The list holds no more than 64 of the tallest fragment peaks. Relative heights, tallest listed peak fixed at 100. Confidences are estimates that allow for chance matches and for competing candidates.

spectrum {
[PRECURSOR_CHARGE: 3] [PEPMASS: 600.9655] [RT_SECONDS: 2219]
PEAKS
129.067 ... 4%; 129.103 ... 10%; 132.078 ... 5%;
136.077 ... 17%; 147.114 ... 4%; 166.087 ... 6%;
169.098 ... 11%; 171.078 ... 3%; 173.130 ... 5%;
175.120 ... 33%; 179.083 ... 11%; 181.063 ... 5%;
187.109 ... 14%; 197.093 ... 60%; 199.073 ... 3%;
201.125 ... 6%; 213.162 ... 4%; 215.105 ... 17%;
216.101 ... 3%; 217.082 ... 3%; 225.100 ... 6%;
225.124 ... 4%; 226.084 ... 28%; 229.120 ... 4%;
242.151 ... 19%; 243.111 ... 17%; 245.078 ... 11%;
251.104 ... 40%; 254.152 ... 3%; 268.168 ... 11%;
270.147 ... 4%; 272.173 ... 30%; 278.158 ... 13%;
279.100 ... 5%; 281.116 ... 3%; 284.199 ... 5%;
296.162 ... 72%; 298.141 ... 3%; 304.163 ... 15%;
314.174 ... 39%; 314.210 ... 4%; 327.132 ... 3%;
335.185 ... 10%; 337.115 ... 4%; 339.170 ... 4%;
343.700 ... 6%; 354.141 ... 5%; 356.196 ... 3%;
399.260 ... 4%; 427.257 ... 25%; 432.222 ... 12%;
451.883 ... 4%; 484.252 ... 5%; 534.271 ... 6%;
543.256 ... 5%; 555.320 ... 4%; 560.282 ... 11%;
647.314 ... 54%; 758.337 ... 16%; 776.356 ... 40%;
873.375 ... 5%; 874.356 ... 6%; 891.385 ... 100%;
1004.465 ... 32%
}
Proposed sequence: (ac)-ATVLQNQLDESQQER (confidence 0.90)
Formula: C73H121N23O30
Calculated monoisotopic mass: 1799.8650 Da
Bond coverage: 12 of 14
Taxon: Homo sapiens
Stretches of unproven order: A1-T2, N6-Q7
Matched peaks: int. TV-CO 173.130 | y1 175.120 | a2 187.109 | b2-H2O 197.093 | int. ES-H2O 199.073 | int. TV 201.125 | int. VL 213.162 | b2 215.105 | int. SQ 216.101 | int. ES 217.082 | int. LD 229.120 | int. LQ 242.151 | int. QN 243.111 | int. DE 245.078 | b3-H2O 296.162 | y2 304.163 | b3 314.174 | int. TVL 314.210 | int. LQN 356.196 | a4 399.260 | b4 427.257 | y3 432.222 | int. LQNQ 484.252 | y4-NH3 543.256 | b5 555.320 | y4 560.282 | y5 647.314 | y6 776.356 | y7-H2O 873.375 | y7-NH3 874.356 | y7 891.385 | y8 1004.465

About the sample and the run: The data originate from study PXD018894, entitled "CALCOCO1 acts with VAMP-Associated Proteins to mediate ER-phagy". Sample source (organism): Homo sapiens. Proteins were digested with trypsin. Spectra were recorded on Q Exactive using HCD fragmentation.